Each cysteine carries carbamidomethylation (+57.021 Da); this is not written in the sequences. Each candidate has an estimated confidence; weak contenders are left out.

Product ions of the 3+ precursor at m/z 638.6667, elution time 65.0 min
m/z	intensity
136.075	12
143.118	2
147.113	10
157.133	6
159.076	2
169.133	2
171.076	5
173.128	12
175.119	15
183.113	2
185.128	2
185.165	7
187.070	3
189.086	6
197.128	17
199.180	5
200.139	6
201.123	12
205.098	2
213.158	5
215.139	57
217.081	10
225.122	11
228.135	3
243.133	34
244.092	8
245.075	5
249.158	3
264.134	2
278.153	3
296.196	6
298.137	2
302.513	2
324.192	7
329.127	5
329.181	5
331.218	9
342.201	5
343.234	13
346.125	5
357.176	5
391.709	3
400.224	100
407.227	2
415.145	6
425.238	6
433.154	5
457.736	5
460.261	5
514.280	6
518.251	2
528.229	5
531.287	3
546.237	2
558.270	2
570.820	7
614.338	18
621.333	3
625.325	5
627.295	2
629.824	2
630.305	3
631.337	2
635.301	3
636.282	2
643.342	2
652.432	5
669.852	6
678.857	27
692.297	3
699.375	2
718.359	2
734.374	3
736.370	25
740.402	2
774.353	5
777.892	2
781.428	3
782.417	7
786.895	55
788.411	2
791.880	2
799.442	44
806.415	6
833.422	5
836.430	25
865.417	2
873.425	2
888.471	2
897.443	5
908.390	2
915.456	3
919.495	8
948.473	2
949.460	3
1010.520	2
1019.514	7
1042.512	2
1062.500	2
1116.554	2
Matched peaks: internal VT-CO 173.128, y1 175.119, internal VT-H2O 183.113, internal LV-CO 185.165, internal TD-CO 189.086, internal VT 201.123, internal LV 213.158, a2 215.139, internal TD 217.081, b2-H2O 225.122, b2 243.133, internal DE 245.075, b3-H2O 324.192, y2 331.218, b3 342.201, internal TDE 346.125, y6-NH3^2+ 391.709, y6^2+ 400.224, b4-H2O 425.238, internal TDES 433.154, y7^2+ 457.736, y3 460.261, y8^2+ 514.280, b5 558.270, y9^2+ 570.820, y10^2+ 614.338, internal PIEER 625.325, y11-H2O^2+ 669.852, y11^2+ 678.857, y12^2+ 736.370, b7 774.353, y13-H2O^2+ 777.892, y6-H2O 781.428, y6-NH3 782.417, y13^2+ 786.895, y6 799.442, y14^2+ 836.430, y7-NH3 897.443, y8-NH3 1010.520
Rank 1: ELVTDESIIDPIEERR (0.99)
PTMs: none | Molecular formula: C81H136N22O31 | Mass error: +2.1 ppm | Matched intensity: 70% | Backbone bonds with an ion: 12 of 15 | Measured neutral mass: 1912.978 Da | Order not shown by the fragments: E1-L2, P11-E13

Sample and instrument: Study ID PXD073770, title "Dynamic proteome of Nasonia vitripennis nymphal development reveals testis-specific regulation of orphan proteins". Sample source (organism): Nasonia vitripennis. Proteins were cut into peptides with trypsin. The mass spectrometer used for acquisition was Q Exactive HF.